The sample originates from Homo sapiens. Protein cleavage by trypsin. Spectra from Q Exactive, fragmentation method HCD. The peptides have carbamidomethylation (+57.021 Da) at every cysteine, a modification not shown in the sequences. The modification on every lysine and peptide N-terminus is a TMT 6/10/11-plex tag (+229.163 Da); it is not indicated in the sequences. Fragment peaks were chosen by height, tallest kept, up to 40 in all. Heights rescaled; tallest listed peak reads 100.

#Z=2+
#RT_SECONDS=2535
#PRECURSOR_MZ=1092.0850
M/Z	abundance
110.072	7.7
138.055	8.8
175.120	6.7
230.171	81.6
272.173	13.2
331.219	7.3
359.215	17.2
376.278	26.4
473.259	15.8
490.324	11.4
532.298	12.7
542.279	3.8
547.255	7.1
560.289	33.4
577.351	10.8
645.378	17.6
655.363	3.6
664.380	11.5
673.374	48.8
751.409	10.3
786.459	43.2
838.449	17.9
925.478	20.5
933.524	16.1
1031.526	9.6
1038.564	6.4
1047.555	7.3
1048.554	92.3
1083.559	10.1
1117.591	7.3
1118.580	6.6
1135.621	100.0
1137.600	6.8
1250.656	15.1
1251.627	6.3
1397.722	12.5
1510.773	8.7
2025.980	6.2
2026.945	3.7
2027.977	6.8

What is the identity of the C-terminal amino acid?
Lysine, i.e. K.

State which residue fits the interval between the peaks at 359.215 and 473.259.
Measured gap 114.044 versus residue mass 114.043: a match to asparagine (N).

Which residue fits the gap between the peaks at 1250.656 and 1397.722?
The gap comes to 147.066. The residue that fits is phenylalanine (F), residue mass 147.068.

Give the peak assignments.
{"y1": 376.278, "y2": 490.324, "y3": 577.351, "y4": 664.380, "y5": 751.409, "y6": 838.449, "y7": 925.478, "y8": 1038.564, "y9": 1135.621, "y10": 1250.656, "y11": 1397.722, "y12": 1510.773, "b1": 359.215, "b2": 473.259, "b3": 560.289, "b4": 673.374, "b5": 786.459, "b6": 933.524, "b7": 1048.554, "y9-18": 1117.591, "y9-17": 1118.580, "b3-18": 542.279, "b4-18": 655.363, "b7-17": 1031.526, "a1": 331.219, "a3": 532.298, "a4": 645.378, "parent-17^2": 1083.559, "tag ion": 230.171}

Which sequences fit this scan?
ENSLLFDPLSSSSSNK
Conf.: 99%

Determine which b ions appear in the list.
b1, b2, b3, b4, b5, b6 and b7.